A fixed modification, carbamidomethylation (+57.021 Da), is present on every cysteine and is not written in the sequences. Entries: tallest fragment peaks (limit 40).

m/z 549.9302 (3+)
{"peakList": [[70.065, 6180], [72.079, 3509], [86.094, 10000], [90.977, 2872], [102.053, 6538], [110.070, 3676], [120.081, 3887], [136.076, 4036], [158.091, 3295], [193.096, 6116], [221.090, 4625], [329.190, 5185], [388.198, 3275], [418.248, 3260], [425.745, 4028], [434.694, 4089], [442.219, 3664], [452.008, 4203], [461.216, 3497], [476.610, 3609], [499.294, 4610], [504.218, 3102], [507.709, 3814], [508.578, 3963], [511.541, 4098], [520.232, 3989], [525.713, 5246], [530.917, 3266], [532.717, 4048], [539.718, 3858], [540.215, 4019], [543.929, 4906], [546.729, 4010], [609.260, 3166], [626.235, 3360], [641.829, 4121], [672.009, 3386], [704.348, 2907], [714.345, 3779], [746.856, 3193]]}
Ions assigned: no ion series assigned
Peptide call: no reliable match

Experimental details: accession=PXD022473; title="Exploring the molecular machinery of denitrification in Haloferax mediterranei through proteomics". The sample derives from Haloferax mediterranei ATCC 33500. Proteolysis: trypsin. Which fragmentation method? CID.